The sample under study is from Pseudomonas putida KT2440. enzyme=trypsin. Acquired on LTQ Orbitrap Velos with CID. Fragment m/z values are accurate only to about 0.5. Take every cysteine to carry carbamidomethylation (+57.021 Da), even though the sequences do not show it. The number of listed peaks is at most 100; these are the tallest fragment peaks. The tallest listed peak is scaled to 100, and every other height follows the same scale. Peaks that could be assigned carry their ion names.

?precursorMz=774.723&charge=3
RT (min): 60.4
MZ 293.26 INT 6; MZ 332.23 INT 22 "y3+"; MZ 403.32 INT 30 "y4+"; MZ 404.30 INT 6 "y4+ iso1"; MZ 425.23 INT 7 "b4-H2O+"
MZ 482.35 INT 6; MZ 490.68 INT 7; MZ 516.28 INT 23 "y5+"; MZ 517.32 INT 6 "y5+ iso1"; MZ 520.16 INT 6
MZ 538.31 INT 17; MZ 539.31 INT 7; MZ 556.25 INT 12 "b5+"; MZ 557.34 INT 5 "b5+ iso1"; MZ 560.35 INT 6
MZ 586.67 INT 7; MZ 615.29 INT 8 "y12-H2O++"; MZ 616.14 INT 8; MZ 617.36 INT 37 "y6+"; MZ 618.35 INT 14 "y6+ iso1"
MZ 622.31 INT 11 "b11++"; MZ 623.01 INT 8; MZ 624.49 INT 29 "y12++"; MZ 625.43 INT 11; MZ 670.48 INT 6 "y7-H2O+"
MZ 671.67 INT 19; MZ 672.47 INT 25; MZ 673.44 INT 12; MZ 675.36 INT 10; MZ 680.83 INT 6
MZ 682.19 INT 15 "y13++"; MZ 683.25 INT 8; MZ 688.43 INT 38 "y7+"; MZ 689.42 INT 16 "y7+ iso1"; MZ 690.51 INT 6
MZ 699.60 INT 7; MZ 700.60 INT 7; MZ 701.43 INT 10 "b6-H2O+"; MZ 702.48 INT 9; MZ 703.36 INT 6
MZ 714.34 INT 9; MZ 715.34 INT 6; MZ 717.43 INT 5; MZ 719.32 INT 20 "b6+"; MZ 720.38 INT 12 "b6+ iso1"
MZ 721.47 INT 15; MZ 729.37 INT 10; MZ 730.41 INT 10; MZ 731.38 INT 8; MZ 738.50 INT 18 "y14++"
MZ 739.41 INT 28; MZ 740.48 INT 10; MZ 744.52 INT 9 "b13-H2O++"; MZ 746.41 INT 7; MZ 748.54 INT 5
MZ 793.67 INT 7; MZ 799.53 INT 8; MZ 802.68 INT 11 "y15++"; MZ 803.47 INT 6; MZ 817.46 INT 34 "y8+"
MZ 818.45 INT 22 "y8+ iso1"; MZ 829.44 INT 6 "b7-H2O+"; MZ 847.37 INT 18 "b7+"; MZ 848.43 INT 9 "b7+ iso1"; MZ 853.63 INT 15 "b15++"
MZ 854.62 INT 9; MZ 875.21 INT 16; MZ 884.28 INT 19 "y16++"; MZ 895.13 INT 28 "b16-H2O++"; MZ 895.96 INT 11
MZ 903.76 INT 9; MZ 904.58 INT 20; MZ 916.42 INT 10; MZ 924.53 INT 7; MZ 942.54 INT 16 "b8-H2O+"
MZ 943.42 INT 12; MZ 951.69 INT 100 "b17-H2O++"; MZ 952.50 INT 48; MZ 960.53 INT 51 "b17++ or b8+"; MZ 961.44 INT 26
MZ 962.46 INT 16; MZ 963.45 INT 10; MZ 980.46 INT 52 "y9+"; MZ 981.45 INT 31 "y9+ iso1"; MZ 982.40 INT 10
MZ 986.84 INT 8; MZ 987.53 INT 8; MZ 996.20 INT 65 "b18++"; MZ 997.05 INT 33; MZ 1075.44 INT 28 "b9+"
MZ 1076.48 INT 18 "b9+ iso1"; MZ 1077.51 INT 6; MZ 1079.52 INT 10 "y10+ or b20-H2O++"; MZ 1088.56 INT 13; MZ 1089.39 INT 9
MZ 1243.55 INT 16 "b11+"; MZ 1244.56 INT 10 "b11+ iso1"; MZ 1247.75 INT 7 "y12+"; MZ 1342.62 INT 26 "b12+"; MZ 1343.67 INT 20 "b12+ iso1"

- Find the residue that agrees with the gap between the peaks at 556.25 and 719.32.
  Peak-to-peak difference 163.07; matches tyrosine (Y), residue mass 163.06.

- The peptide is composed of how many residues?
  Length: 21 residues.

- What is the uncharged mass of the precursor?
  Taking the proton mass 1.00728 off the m/z and then multiplying by 3 gives 2321.147 Da.

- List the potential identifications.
  EGQQLYQIDPAVYEATLANAK (0.99)

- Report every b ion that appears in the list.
  b5, b6, b7, b9, b11, b12, b15 and b18.